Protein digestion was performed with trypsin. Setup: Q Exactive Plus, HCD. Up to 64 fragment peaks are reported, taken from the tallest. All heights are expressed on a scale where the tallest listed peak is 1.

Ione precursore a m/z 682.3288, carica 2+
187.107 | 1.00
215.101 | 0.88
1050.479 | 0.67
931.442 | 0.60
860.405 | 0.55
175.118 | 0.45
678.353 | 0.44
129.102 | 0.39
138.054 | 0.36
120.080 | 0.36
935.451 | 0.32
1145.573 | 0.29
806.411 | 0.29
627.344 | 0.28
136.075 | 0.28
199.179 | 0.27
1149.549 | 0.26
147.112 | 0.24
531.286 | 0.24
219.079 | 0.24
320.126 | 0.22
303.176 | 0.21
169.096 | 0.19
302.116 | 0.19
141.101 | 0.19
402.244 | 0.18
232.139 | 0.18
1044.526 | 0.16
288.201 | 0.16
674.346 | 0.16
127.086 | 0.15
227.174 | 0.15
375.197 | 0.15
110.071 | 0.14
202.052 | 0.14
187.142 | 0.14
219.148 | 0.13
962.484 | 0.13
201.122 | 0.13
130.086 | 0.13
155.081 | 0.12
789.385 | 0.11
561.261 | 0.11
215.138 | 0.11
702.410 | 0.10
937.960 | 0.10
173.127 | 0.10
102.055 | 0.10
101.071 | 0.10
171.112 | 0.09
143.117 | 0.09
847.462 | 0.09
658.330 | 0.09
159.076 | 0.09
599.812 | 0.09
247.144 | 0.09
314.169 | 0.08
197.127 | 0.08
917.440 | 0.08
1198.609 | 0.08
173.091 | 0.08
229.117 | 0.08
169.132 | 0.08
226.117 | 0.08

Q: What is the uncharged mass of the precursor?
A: Applying (m/z − 1.00728) × 2 yields 1362.643 Da.

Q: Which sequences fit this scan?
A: {"AM(ox)TLAGELADAQ(deam)R": 0.90}

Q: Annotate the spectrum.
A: 102.055: E immonium, 155.081: b2-CH4SO, 175.118: y1, 219.079: b2, 302.116: b3-H2O, 314.169: internal ELA, 320.126: b3, 375.197: y3, 561.261: b6, 674.346: y6, 860.405: y8, 931.442: y9, 1044.526: y10, 1145.573: y11